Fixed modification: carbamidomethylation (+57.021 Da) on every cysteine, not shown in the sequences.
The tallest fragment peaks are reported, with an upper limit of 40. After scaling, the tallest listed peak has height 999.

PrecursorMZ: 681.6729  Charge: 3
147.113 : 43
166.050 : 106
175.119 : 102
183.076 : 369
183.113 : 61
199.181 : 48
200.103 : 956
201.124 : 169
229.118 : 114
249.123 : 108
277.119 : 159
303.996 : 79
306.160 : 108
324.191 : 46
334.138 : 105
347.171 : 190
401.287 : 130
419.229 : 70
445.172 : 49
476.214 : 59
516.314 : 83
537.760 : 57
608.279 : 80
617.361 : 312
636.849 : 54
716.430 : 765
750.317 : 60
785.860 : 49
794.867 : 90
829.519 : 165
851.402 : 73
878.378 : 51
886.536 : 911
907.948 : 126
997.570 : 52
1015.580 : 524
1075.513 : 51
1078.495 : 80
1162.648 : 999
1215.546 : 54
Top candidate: EVLLEMIHSIQNSQDMR
Probability: 99%
PTMs: none
Molecular formula: C85H143N25O29S2
Explained intensity: 16%
Bonds covered: 9 of 16
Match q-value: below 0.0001
Source protein: BAG family molecular chaperone regulator 2 (BAG2, Q3ZBG5)
Organism: Bos taurus
Precursor neutral mass: 2041.997 Da
Residues whose order the peaks leave open: E1-V2, E5-I7, S9-I10, N12-D15
Explained peaks:
147.113 : 43 = ?
166.050 : 106 = ?
175.119 : 102 = y1
183.076 : 369 = ?
183.113 : 61 = ?
199.181 : 48 = ?
200.103 : 956 = ?
201.124 : 169 = a2
229.118 : 114 = b2
249.123 : 108 = ?
277.119 : 159 = ?
303.996 : 79 = ?
306.160 : 108 = y2
324.191 : 46 = b3-H2O
334.138 : 105 = ?
347.171 : 190 = ?
401.287 : 130 = ?
419.229 : 70 = ?
445.172 : 49 = ?
476.214 : 59 = ?
516.314 : 83 = ?
537.760 : 57 = ?
608.279 : 80 = y10^2+
617.361 : 312 = ?
636.849 : 54 = ?
716.430 : 765 = ?
750.317 : 60 = y6
785.860 : 49 = y13-H2O^2+
794.867 : 90 = y13^2+
829.519 : 165 = ?
851.402 : 73 = y14^2+
878.378 : 51 = y7
886.536 : 911 = ?
907.948 : 126 = y15^2+
997.570 : 52 = ?
1015.580 : 524 = ?
1075.513 : 51 = ?
1078.495 : 80 = y9
1162.648 : 999 = ?
1215.546 : 54 = y10

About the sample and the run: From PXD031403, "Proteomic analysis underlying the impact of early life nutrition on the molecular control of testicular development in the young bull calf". Organism: Bos taurus. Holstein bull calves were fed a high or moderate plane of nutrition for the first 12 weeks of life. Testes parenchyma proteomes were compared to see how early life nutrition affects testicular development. Recorded for this sample: material: testes parenchyma. The sample was digested using trypsin. Data were collected with HCD fragmentation on Q Exactive.